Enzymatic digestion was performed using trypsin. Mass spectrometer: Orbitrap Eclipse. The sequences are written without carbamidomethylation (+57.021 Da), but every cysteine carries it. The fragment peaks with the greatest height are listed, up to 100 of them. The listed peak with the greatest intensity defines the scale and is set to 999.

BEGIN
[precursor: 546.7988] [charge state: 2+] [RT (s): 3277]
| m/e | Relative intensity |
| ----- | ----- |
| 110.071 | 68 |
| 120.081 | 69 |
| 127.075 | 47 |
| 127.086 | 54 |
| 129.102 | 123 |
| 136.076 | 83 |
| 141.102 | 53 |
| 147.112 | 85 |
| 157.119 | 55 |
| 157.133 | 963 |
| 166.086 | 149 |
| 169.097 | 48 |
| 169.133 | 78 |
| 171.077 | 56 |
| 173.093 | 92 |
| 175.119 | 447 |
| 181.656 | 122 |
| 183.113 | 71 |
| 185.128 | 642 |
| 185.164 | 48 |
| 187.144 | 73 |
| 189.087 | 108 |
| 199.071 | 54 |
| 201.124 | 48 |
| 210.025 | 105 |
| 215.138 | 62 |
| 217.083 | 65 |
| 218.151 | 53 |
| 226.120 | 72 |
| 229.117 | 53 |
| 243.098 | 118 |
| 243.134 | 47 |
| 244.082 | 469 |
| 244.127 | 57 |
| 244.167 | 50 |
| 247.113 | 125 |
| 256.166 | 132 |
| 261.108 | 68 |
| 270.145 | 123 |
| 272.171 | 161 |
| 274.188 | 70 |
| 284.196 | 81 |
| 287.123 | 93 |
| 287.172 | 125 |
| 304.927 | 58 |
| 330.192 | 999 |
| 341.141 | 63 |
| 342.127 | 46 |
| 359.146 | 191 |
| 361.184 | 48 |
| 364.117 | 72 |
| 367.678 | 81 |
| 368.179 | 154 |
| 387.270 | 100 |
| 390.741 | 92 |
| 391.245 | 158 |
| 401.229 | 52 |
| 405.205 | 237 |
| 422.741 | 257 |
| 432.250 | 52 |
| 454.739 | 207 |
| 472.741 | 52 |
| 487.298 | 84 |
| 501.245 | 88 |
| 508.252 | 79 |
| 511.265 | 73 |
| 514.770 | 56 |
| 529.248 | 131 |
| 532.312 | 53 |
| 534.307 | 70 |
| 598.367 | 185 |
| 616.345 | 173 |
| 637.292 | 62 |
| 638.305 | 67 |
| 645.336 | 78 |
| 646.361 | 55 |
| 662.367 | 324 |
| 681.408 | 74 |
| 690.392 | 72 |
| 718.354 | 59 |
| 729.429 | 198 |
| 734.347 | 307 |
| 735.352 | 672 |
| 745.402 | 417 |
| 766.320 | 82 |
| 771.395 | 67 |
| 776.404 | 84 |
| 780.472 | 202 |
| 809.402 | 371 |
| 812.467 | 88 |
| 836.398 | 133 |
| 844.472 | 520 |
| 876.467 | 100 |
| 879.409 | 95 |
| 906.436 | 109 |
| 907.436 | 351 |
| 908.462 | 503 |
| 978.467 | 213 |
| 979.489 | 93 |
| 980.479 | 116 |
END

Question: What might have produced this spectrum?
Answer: {"AIVM[Oxidation]QM[Oxidation]LVR": "99%"}

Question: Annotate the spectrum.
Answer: 157.133 [a2], 185.128 [b2], 844.472 [y7-CH4SO], 908.462 [y7], 175.119 [y1], 745.402 [y6-CH4SO], 809.402 [y6], 662.367 [y5], 422.741 [y7-CH4SO²⁺], 405.205 [y6²⁺], 454.739 [y7²⁺], 598.367 [y5-CH4SO], 387.270 [y3], 284.196 [b3], 645.336 [y5-NH3], 534.307 [y4], 274.188 [y2]
Likely also present: IAATPEFADR (2+), giving 256.166 [b3], 361.184 [y3], 508.252 [y4], 637.292 [y5], 734.347 [y6], 906.436 [y8]